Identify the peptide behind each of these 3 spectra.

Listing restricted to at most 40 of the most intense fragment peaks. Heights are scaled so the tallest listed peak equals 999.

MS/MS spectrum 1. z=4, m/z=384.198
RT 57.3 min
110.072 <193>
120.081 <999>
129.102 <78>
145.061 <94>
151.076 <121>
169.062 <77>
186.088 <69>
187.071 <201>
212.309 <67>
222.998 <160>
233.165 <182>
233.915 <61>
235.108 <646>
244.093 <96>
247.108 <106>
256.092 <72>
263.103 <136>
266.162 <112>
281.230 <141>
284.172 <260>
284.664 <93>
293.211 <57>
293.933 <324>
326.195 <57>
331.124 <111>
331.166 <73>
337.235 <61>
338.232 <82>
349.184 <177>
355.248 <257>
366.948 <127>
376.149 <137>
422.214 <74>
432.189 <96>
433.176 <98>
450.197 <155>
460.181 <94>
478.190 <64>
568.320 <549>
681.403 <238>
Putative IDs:
1) SGEGFIDFIGQVHK | 90%
PTMs: none
Elemental formula: C70H104N18O21
Theoretical neutral mass: 1532.7623 Da
Fragment ions: 110.072 = imm. H, 120.081 = imm. F, 129.102 = y(1)-H2O, 145.061 = b(2), 169.062 = internal GE-H2O, 186.088 = internal GQ, 187.071 = internal GE, 235.108 = internal DF-CO, 244.093 = internal GEG, 256.092 = b(3)-H2O, 263.103 = internal DF, 266.162 = y(2)-H2O, 284.172 = y(2), 284.664 = y(5)++, 331.124 = b(4), 422.214 = internal GQVH, 450.197 = a(5), 460.181 = b(5)-H2O, 478.190 = b(5), 568.320 = y(5), 681.403 = y(6)

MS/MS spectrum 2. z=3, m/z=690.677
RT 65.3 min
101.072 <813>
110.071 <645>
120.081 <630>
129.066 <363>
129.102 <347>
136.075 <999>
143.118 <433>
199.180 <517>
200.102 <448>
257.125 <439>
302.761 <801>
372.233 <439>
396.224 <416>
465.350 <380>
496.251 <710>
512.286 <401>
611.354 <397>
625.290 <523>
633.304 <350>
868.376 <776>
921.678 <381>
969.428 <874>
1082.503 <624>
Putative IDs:
1) GAQAAIVVYDITNEESFSR | 99%
PTMs: none
Elemental formula: C90H140N24O32
Theoretical neutral mass: 2069.0065 Da
Protein's organism: Rattus norvegicus
Fragment ions: 101.072 = a(2), 120.081 = imm. F, 129.066 = b(2), 136.075 = imm. Y, 200.102 = internal AQ, 257.125 = b(3), 496.251 = y(4), 512.286 = b(6), 611.354 = b(7), 625.290 = y(5), 868.376 = y(7), 969.428 = y(8), 1082.503 = y(9)

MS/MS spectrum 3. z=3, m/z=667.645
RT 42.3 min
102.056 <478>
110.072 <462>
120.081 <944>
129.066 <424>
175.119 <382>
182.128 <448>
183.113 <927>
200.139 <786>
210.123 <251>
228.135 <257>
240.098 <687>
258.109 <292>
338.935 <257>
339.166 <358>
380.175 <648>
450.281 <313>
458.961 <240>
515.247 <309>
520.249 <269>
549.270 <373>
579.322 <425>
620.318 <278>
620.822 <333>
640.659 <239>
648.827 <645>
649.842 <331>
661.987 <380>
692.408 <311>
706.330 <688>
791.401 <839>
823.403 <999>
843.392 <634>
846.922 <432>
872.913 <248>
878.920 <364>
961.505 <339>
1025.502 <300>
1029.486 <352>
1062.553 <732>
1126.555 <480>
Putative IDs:
1) EQFGQDGPISVHC(+57.02)SAGVGR | 90%
PTMs: carbamidomethylation on C13
Elemental formula: C83H129N27O29S
Theoretical neutral mass: 1999.9170 Da
Fragment ions: 102.056 = a(1), 110.072 = imm. H, 120.081 = imm. F, 175.119 = y(1), 228.135 = internal AGV, 240.098 = b(2)-H2O, 258.109 = b(2), 515.247 = y(10)++, 620.318 = y(12)++, 620.822 = y(12)++ iso1, 648.827 = y(13)++, 706.330 = y(7), 843.392 = y(8), 1029.486 = y(10)

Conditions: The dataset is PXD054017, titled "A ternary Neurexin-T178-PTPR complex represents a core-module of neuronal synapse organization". Organisms in this study: Mus musculus and Rattus norvegicus. Multi-epitope affinity purifications with many antibodies against synaptic proteins, using solubilized mouse brain membranes, were analysed by label-free MS to map trans-synaptic protein networks; IgG and target-knockout APs serve as negative controls. Knockdown of the tetraspanin T178B in cultured neurons tested its role in the Neurexin-T178-PTPR core module. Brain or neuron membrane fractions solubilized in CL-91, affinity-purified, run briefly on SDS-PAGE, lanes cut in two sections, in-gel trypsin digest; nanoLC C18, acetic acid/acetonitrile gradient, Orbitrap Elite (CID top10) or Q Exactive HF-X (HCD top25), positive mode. Cleaved with trypsin.